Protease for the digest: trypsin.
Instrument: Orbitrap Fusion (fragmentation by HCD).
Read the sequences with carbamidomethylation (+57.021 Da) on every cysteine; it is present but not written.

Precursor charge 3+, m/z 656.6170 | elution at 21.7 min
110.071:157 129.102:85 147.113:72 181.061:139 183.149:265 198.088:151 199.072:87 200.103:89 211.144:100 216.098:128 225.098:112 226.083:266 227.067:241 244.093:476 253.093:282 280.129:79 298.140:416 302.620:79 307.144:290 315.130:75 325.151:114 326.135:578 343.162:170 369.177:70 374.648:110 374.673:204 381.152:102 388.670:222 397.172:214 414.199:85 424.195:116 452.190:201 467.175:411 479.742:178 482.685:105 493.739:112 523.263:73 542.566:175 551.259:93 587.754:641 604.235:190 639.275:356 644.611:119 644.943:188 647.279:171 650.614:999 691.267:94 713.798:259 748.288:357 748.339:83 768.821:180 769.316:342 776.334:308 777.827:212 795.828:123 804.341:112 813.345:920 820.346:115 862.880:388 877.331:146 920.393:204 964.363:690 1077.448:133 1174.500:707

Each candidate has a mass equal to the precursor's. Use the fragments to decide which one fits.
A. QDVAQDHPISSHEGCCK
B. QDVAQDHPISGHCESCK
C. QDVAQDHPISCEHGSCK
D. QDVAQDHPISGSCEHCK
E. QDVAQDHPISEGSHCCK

E, namely QDVAQDHPISEGSHCCK. Compare the matched b and y ions: 17 for A, 16 for B, 16 for C, 16 for D and 22 for E.

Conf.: confident, 99%
Fragment assignments: 147.113: y1 +K, 307.144: y2 +C, 467.175: y3 +C, 604.235: y4 +H, 302.620: y4++, 691.267: y5 +S, 748.288: y6 +G, 374.648: y6++, 877.331: y7 +E, 964.363: y8 +S, 482.685: y8++, 1077.448: y9 +I, 1174.500: y10 +P, 587.754: y10++, 713.798: y12++ +DH, 777.827: y13++ +Q, 813.345: y14++ +A, 542.566: y14+++, 862.880: y15++ +V, 920.393: y16++ +D, 244.093: b2 +QD, 343.162: b3 +V, 414.199: b4 +A, 129.102: y1-H2O, 647.279: y11-H2O++, 768.821: y13-H2O++, 769.316: y13-NH3++, 804.341: y14-H2O++, 226.083: b2-H2O, 227.067: b2-NH3, 325.151: b3-H2O, 326.135: b3-NH3, 397.172: b4-NH3, 639.275: b6-H2O, 776.334: b7-H2O, 388.670: b7-H2O++, 493.739: b9-H2O++, 216.098: a2, 650.614: prec-H2O+++, 183.149: PI-CO internal, 200.103: AQ internal, 211.144: PI internal, 225.098: SH internal, 253.093: DH internal, 315.130: AQD internal, 381.152: QDH internal, 452.190: AQDH internal, 110.071: H immonium